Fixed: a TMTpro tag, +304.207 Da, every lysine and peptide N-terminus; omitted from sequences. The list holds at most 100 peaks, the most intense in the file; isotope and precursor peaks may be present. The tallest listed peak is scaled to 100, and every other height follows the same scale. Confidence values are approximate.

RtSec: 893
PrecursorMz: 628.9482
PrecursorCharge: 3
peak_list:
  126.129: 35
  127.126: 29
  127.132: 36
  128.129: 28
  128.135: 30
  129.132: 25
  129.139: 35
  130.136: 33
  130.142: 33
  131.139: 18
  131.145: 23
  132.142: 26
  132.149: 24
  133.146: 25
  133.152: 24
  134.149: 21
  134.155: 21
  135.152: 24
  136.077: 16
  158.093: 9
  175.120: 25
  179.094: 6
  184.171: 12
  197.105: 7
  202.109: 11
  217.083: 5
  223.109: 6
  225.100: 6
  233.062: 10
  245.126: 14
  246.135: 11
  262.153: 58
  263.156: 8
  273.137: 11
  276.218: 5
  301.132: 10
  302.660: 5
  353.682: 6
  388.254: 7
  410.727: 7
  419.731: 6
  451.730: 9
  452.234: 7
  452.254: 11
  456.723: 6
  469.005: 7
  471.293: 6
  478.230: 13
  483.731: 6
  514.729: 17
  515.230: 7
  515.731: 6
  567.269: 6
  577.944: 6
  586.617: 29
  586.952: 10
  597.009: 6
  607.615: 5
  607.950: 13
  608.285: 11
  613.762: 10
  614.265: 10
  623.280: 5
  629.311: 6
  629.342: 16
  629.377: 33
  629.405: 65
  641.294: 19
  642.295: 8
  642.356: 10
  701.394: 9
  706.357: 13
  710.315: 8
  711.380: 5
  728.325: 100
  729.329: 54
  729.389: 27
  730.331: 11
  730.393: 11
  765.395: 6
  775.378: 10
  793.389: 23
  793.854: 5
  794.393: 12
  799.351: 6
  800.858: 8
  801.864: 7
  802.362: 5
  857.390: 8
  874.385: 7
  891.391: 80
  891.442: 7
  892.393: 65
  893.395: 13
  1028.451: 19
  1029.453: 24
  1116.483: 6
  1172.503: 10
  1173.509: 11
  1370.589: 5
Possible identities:
* M(ox)M(ox)NGSHYSYSESR, firm
Modified residues: oxidation on M1 and oxidation on M2; Formula: C71[13C]7H118N20[15N]2O28S2; Error: +6.6 ppm; Matched intensity: 72%; Cleavages seen: 9 of 12; Taxon: Mus musculus; Neutral mass: 1883.823 Da; Stretches of unproven order: M2-N3, G4-S5, S10-E11
Labelled peaks: {"175.120": "y1+", "262.153": "y2+", "478.230": "y4+", "641.294": "y5+", "728.325": "y6+", "891.391": "y7+", "1028.451": "y8+", "514.729": "y8++", "1172.503": "y10+", "452.254": "b1+", "857.390": "b5+", "158.093": "y1-NH3+", "245.126": "y2-NH3+", "710.315": "y6-H2O+", "706.357": "b4-CH4SO+", "793.389": "b5-CH4SO+", "614.265": "b8-NH3++", "607.615": "p-CH4SO+++", "197.105": "int(SH-CO)", "217.083": "int(SE)", "225.100": "int(SH)", "273.137": "int(HY-CO)", "301.132": "int(HY)", "136.077": "immonium Y", "126.129": "reporter", "127.126": "reporter", "127.132": "reporter", "128.129": "reporter", "128.135": "reporter", "129.132": "reporter", "129.139": "reporter", "130.136": "reporter", "130.142": "reporter", "131.139": "reporter", "131.145": "reporter", "132.142": "reporter", "132.149": "reporter", "133.146": "reporter", "133.152": "reporter", "134.149": "reporter", "134.155": "reporter", "135.152": "reporter", "263.156": "y2+ 13C", "515.230": "y8++ 13C", "515.731": "y8++ 13C2", "642.295": "y5+ 13C", "729.329": "y6+ 13C", "730.331": "y6+ 13C2", "794.393": "b5-CH4SO+ 13C", "892.393": "y7+ 13C", "893.395": "y7+ 13C2", "1029.453": "y8+ 13C", "1173.509": "y10+ 13C"}

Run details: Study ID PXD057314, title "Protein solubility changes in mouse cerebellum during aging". The sample analysed here came from Mus musculus. The sample was digested using trypsin. MS/MS on Orbitrap Exploris 480, fragmentation by HCD.